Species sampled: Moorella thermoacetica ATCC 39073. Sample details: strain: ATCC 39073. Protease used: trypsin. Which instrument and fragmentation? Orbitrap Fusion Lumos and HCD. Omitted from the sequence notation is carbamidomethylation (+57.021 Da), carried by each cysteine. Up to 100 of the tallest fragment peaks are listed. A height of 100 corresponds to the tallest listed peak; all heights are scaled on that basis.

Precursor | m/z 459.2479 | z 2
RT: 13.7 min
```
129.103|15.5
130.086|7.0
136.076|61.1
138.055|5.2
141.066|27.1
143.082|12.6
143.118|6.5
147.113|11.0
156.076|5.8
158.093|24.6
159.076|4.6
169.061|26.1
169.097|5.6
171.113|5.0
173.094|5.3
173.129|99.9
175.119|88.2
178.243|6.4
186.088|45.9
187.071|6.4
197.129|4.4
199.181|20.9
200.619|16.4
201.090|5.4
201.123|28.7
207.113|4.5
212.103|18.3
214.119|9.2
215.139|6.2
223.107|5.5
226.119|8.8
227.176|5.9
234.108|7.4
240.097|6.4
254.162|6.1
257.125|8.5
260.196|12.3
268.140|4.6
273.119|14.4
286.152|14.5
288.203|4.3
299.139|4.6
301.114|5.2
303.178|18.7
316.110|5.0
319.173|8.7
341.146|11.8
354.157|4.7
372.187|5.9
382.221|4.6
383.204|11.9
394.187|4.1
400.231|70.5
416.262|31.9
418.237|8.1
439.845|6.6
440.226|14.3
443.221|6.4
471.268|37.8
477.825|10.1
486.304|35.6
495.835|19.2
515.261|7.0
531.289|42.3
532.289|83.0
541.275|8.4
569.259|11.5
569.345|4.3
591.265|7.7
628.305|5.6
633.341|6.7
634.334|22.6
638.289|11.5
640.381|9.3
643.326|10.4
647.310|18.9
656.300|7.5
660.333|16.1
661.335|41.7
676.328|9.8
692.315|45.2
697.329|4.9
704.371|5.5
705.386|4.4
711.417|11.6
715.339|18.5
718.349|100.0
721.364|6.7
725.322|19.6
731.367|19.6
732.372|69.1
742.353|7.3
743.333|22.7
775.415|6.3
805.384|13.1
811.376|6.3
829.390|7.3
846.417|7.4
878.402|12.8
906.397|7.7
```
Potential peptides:
1. AAAAM[Oxidation]PLTR (90%)
PTMs: oxidation on M5
Formula: C38H68N12O12S
Monoisotopic mass: 916.4800 Da
Precursor mass error: +1.3 ppm
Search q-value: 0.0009
Precursor neutral mass: 916.481 Da
Assignments:
- 143.082: b2
- 158.093: y1-NH3
- 175.119: y1
- 214.119: b3
- 486.304: y4
- 569.345: y5-CH4SO
- 633.341: y5
- 640.381: y6-CH4SO
- 704.371: y6
- 711.417: y7-CH4SO
- 775.415: y7
Probably co-isolated: RPGEESSYAPQR (3+, m/z 459.56): b2 254.162, y2 303.178, y3 400.231, b4 440.226, y4 471.268, y5 634.334, b6 656.300, y6 721.364, b7 743.333, b8 906.397